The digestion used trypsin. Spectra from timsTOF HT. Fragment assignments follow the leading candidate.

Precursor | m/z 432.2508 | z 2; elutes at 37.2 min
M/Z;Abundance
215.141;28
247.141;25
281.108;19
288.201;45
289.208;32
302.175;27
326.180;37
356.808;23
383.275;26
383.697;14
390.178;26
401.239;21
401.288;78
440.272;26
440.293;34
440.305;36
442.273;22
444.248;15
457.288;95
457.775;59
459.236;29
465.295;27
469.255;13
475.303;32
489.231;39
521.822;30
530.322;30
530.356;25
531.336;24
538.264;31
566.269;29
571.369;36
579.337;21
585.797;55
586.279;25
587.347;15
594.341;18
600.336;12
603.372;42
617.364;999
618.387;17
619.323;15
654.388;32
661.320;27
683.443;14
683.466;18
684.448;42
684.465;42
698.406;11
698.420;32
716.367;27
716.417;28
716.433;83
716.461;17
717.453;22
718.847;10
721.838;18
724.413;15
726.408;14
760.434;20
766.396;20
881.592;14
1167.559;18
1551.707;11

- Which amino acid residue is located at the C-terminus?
  Arginine [R].

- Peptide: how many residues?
  It contains 7 residues.

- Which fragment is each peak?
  {"288.201": "y2+", "401.288": "y3+", "530.322": "y4+", "617.364": "y5+", "716.433": "y6+", "247.141": "b2+", "383.275": "y3-H2O+", "600.336": "y5-NH3+", "698.420": "y6-H2O+"}

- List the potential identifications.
    FVSELIR, probability 0.98